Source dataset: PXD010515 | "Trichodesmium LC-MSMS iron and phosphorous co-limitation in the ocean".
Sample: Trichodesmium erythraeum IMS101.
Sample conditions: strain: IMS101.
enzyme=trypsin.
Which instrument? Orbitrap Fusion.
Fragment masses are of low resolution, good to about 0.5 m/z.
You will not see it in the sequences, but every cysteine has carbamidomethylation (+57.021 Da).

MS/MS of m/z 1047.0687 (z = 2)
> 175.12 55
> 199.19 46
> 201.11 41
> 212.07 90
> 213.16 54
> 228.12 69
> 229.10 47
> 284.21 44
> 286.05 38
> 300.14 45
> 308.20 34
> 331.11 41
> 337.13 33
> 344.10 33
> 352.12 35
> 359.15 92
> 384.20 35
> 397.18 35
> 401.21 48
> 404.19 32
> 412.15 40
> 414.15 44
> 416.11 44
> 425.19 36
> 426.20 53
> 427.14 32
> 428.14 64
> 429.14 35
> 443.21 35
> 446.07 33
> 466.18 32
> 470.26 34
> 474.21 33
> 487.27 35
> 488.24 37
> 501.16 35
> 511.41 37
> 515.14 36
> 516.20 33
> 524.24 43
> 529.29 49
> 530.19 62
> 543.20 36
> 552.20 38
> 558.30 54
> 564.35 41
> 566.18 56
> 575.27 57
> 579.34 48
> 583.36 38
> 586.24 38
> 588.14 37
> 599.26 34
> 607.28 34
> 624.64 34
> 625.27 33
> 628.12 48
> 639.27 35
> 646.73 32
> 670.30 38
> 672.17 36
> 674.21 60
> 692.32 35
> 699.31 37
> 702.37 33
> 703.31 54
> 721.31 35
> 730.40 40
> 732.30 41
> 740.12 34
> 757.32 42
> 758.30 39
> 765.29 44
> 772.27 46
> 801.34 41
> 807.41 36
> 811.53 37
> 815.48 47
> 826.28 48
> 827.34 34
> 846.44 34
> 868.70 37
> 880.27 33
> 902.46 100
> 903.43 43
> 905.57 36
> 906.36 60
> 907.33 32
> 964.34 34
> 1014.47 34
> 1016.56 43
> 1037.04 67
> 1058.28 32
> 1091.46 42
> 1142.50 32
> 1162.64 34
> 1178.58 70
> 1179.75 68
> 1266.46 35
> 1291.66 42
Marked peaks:
  487.27 y4
  558.30 y5 +A
  702.37 y7 +GS
  815.48 y8 +L
  902.46 y9 +S
  1178.58 y11 +YI
  1291.66 y12 +L
  228.12 b2 +IN
  586.24 b5 +PNF
  903.43 y9 13C
Proposed sequence: INPNFSELYISLGSALVQK 90%
Mods: none
Elemental formula: C96H153N23O29
Calculated mass: 2092.1205 Da
Precursor mass error: +1.1 ppm
Share of listed intensity explained: 12%
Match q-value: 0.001
Taxon: Trichodesmium erythraeum
Precursor neutral mass: 2092.123 Da